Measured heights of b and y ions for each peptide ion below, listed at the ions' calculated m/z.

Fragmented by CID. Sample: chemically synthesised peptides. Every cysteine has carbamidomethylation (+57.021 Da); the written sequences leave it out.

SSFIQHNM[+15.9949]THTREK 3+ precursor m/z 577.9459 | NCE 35
175.071 ... 4 b2;
276.155 ... 1 y2;
322.140 ... 18 b3;
335.685 ... 3 y5^2;
386.209 ... 1 y6^2;
407.696 ... 8 b7^2;
432.257 ... 3 y3;
435.224 ... 9 b4;
459.727 ... 3 y7^2;
481.213 ... 1 b8^2;
516.748 ... 28 y8^2;
531.737 ... 3 b9^2;
533.304 ... 12 y4;
563.282 ... 11 b5;
585.278 ... 29 y9^2;
600.267 ... 7 b10^2;
649.307 ... 68 y10^2;
650.791 ... 18 b11^2;
670.363 ... 8 y5;
700.341 ... 7 b6;
705.849 ... 100 y11^2;
728.841 ... 3 b12^2;
771.411 ... 14 y6;
779.383 ... 91 y12^2;
793.362 ... 21 b13^2;
814.384 ... 4 b7;
822.899 ... 7 y13^2;
1032.489 ... 1 y8

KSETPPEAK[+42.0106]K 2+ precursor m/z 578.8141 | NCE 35
216.134 ... 5 b2;
317.218 ... 12 y2;
345.177 ... 7 b3;
356.205 ... 5 y6^2;
385.190 ... 2 b7^2;
388.255 ... 17 y3;
406.729 ... 2 y7^2;
446.225 ... 18 b4;
471.251 ... 2 y8^2;
505.761 ... 7 b9^2;
517.298 ... 7 y4;
543.277 ... 5 b5;
614.351 ... 9 y5;
640.330 ... 11 b6;
711.404 ... 100 y6;
769.373 ... 15 b7;
812.451 ... 31 y7;
840.410 ... 10 b8;
941.494 ... 19 y8;
1010.515 ... 33 b9;
1028.526 ... 72 y9

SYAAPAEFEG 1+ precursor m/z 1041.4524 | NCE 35
561.267 ... 2 b6;
649.283 ... 100 y6;
690.309 ... 15 b7;
720.320 ... 29 y7;
791.357 ... 14 y8;
837.378 ... 24 b8;
966.420 ... 34 b9

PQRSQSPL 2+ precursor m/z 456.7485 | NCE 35
226.119 ... 6 b2;
229.155 ... 95 y2;
299.159 ... 2 b5^2;
316.187 ... 25 y3;
342.675 ... 7 b6^2;
382.220 ... 27 b3;
391.201 ... 39 b7^2;
469.252 ... 3 b4;
531.277 ... 1 y5;
597.310 ... 37 b5;
684.342 ... 100 b6;
687.378 ... 22 y6;
815.437 ... 9 y7

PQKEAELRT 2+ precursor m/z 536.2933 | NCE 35
226.119 ... 32 b2;
259.650 ... 1 y4^2;
276.167 ... 6 y2;
342.172 ... 1 b6^2;
354.214 ... 13 b3;
389.251 ... 51 y3;
423.738 ... 15 y7^2;
476.764 ... 72 b8^2;
483.256 ... 19 b4;
487.767 ... 23 y8^2;
518.293 ... 77 y4;
554.293 ... 5 b5;
589.330 ... 33 y5;
683.336 ... 29 b6;
718.373 ... 66 y6;
796.420 ... 5 b7;
846.468 ... 100 y7;
952.521 ... 1 b8;
974.527 ... 4 y8